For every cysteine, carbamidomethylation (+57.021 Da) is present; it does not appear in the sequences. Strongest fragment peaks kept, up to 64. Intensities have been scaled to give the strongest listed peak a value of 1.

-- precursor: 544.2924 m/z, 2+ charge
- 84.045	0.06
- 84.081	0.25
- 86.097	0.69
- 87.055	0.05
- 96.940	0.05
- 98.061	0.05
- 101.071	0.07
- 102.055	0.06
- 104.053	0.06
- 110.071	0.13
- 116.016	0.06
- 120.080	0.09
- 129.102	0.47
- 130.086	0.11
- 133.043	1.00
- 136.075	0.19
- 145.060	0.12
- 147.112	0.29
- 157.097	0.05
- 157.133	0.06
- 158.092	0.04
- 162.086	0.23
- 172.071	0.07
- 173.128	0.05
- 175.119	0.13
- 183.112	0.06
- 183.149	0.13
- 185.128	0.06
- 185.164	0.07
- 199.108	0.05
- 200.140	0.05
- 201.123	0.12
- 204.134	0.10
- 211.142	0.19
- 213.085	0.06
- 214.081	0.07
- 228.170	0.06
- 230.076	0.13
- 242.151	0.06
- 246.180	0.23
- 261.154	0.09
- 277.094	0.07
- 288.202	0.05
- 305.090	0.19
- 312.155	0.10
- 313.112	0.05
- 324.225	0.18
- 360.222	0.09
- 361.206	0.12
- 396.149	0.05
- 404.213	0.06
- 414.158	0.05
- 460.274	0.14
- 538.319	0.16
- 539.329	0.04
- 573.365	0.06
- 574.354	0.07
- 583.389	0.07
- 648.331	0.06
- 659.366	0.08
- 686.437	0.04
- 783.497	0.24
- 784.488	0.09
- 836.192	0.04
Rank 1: SGCPLLVDVK
Certainty: 99%
Other candidates: none close
Explained intensity: 55% | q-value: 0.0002 | Precursor neutral mass: 1086.570 Da
Marked peaks: 147.112 (y1); 246.180 (y2); 361.206 (y3); 460.274 (y4); 573.365 (y5); 686.437 (y6); 783.497 (y7); 145.060 (b2); 305.090 (b3); 129.102 (y1-H2O); 130.086 (y1-NH3); 228.170 (y2-H2O); 277.094 (a3); 324.225 (int. PLL); 538.319 (int. PLLVD); 84.081 (imm(K-NH3)); 86.097 (imm(L/I)); 133.043 (imm(C(cam)))

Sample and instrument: The sample derives from Nitrospira moscoviensis. Sample conditions: run type: fraction series; strain: M-1; genome: NZ_CP011801.1; material: cells; medium: NOB mineral salts medium with nitrite; setting: membrane bioreactor, steady state; extract: soluble protein fraction, high pH reversed-phase fractionated; fraction: high pH fraction 3. Digest: trypsin. The spectra were recorded on Q Exactive.